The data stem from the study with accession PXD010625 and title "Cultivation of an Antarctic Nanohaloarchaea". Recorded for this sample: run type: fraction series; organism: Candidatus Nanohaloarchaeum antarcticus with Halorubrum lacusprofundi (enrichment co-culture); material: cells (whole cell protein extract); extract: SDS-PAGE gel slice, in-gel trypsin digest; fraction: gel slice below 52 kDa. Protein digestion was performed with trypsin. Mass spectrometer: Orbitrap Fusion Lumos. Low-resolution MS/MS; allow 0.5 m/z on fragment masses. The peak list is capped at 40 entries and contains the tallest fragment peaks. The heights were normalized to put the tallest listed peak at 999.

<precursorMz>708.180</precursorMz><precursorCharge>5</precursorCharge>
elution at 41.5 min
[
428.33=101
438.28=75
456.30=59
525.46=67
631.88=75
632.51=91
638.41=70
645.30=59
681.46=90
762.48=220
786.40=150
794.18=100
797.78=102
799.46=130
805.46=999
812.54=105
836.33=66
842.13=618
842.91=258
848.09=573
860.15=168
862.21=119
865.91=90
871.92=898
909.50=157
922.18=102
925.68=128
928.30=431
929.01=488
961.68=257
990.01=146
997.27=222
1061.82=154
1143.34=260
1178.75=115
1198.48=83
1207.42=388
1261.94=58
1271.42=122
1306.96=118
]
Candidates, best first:
  ISIAALSVGLAQGAYEAAKEYAGEREQFGKPIAK	90%
Modified residues: none
Molecular formula: C159H254N42O49
Bond coverage: 13 of 33
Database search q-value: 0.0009
Stretches of unproven order: I1-A5, L6-V8, A18-K19, E20-K30, P31-K34
Fragment ions: y4 = 428.33 | b5-H2O = 438.28 | b5 = 456.30 | b7-H2O = 638.41 | y20^3 = 762.48 | y21^3 = 786.40 | y22^3 = 805.46 | b9 = 812.54 | y23^3 = 848.09 | y15^2 = 862.21 | y24^3 = 871.92 | y25^3 = 909.50 | b10 = 925.68 | y26^3 = 928.30 | y17^2 = 961.68 | y18^2 = 997.27 | y19^2 = 1061.82 | y20^2 = 1143.34 | y21^2 = 1178.75 | y22^2 = 1207.42 | y23^2 = 1271.42 | y24^2 = 1306.96